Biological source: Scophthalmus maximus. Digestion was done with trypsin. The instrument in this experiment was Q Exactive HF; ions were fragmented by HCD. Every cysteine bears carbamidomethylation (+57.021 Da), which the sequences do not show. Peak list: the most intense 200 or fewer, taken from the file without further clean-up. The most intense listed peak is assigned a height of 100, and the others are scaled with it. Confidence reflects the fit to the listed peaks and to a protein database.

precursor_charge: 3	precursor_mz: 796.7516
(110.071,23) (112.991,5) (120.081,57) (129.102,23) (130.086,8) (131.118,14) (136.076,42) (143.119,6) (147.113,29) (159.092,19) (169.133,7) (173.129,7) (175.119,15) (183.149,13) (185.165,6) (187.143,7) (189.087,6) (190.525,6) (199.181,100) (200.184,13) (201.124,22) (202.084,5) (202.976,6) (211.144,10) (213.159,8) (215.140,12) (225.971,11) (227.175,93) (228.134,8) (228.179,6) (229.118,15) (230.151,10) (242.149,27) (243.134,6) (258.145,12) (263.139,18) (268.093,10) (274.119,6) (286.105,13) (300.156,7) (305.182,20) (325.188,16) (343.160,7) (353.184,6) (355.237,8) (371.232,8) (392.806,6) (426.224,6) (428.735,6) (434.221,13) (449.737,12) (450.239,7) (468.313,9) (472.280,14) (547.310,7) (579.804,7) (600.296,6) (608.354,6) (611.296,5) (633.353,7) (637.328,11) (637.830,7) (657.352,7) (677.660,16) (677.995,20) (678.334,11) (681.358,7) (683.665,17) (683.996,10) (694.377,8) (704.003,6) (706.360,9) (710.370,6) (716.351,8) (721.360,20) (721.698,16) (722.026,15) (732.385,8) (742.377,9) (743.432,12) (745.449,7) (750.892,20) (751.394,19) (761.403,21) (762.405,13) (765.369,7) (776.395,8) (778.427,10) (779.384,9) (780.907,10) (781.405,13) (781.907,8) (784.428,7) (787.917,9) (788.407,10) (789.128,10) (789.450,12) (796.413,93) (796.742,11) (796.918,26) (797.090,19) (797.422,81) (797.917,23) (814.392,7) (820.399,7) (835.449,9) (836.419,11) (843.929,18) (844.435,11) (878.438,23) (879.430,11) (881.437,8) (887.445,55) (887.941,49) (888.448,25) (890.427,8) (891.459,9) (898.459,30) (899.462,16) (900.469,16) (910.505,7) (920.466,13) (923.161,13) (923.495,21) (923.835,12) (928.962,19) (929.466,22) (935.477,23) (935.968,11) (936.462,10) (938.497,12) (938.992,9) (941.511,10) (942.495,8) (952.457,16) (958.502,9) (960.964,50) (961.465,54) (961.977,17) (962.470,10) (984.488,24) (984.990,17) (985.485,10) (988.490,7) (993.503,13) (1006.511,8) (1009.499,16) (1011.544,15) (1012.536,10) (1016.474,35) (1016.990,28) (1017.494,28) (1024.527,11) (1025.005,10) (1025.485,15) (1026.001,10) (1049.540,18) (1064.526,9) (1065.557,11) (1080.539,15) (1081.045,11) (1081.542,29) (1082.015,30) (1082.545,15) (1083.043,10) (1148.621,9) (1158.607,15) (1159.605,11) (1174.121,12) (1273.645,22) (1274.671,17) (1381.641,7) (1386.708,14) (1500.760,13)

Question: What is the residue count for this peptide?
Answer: Its length is 20 residues.

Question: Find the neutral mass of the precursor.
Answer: 2387.233 Da, where the mass equals 3 times (m/z − 1.00728).

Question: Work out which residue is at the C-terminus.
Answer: K, lysine.

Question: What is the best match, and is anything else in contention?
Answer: LLLQM[Oxidation]SWNLDFLHDVIEGTK
Certainty: 99%

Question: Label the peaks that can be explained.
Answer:
imm H: 110.071
imm F: 120.081
y1-H2O: 129.102
y1-NH3: 130.086
y1: 147.113
imm W: 159.092
internal-VI-CO: 185.165
a2: 199.181
a2+i: 200.184
internal-LD-CO: 201.124
internal-VI: 213.159
internal-IE-CO: 215.140
b2: 227.175
internal-NL: 228.134
b2+i: 228.179
internal-LD: 229.118
y2-H2O: 230.151
internal-LQ: 242.149
internal-IE: 243.134
internal-SW: 274.119
internal-IEG: 300.156
y3: 305.182
internal-NLD: 343.160
internal-LLQ: 355.237
y4: 434.221
y8^2: 449.737
y8^2+i: 450.239
b4: 468.313
y5: 547.310
y10^2: 579.804
y11^2: 637.328
y11^2+i: 637.830
y17^3: 683.665
y17^3+i: 683.996
y18^3: 721.360
y18^3+i: 721.698
y18^3+2i: 722.026
y13-NH3^2: 742.377
y13^2: 750.892
y13^2+i: 751.394
y7: 761.403
y7+i: 762.405
precursor^3: 796.742
y14^2: 843.929
y14^2+i: 844.435
y15-H2O^2: 878.438
y8-NH3: 881.437
y15^2: 887.445
y15^2+i: 887.941
y15^2+2i: 888.448
y8: 898.459
y8+i: 899.462
y8+2i: 900.469
y16-CH4SO^2: 928.962
y16-CH4SO^2+i: 929.466
y16-NH3^2: 952.457
y16^2: 960.964
y16^2+i: 961.465
b8-H2O: 984.488
b8-H2O+i: 985.485
y9: 1011.544
y17-NH3^2: 1016.474
y17^2: 1025.005
y18-CH4SO^2: 1049.540
y18^2: 1081.542
y10: 1158.607
y10+i: 1159.605
y11: 1273.645
y12: 1386.708
y13: 1500.760